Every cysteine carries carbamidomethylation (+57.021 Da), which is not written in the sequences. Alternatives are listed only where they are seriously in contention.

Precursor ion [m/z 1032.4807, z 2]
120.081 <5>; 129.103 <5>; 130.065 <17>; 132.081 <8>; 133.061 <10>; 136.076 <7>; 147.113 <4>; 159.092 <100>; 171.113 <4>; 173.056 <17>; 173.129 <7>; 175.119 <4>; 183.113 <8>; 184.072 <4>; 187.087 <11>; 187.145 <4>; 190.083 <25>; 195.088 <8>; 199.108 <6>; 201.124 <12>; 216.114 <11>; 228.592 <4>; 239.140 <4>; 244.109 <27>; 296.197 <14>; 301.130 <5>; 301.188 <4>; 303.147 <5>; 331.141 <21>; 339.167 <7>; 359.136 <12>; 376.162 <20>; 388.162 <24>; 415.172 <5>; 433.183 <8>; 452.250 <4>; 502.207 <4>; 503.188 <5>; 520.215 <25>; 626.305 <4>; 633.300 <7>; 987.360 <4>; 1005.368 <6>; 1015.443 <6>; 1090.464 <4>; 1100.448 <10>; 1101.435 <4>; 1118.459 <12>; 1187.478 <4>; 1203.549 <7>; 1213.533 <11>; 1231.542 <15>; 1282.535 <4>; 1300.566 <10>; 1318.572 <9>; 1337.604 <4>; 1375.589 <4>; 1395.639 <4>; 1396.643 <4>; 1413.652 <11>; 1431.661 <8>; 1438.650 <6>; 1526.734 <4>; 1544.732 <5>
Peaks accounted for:
147.113 y1 +K
1337.604 y11
1438.650 y12 +T
195.088 b2 +GH
626.305 b7
129.103 y1-18
120.081 immonium F
Candidate sequences:
* GHGGGFLTSCEAELQELMK [60%]
Observed mass: 2062.947 Da

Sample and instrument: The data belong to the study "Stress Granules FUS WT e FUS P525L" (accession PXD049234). Organism(s): Homo sapiens. Sample details: material: stress granule immunoprecipitate; genotype: FUS wild type; treatment: anti-GFP pull-down (GFP-G3BP1); stress: sodium arsenite 0.5 mM. Enzymatic digestion was performed using trypsin. Mass spectrometer Orbitrap Exploris 480, fragmentation HCD.